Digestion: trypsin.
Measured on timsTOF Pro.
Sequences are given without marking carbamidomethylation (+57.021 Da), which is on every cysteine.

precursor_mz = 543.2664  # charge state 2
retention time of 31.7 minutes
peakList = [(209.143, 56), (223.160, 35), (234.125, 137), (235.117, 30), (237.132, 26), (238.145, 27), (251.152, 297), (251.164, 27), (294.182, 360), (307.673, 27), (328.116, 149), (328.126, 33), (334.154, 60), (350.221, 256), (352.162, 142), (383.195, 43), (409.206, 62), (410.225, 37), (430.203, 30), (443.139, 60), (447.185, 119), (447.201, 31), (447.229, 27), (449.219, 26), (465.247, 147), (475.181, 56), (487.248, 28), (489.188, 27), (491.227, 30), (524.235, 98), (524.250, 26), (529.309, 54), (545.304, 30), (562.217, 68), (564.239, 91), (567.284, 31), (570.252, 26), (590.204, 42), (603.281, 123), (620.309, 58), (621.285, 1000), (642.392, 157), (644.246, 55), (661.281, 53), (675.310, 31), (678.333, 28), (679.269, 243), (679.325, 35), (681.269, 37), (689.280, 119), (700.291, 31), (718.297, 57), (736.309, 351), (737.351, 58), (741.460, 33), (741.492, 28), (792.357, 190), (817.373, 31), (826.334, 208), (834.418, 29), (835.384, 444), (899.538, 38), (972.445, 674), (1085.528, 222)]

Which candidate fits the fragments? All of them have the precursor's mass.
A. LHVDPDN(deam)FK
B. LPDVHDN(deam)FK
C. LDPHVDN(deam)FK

Choose A, LHVDPDN(deam)FK.

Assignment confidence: confident
Marked peaks: 294.182 is y2, 409.206 is y3, 524.235 is y4, 621.285 is y5, 736.309 is y6, 835.384 is y7, 972.445 is y8, 251.152 is b2, 350.221 is b3, 465.247 is b4, 792.357 is b7, 603.281 is y5-H2O, 718.297 is y6-H2O, 817.373 is y7-H2O, 447.229 is b4-H2O, 223.160 is a2, 1085.528 is p, 328.116 is internal DPD, 352.162 is internal HVD, 443.139 is internal DPDN(deam), 475.181 is internal PDN(deam)F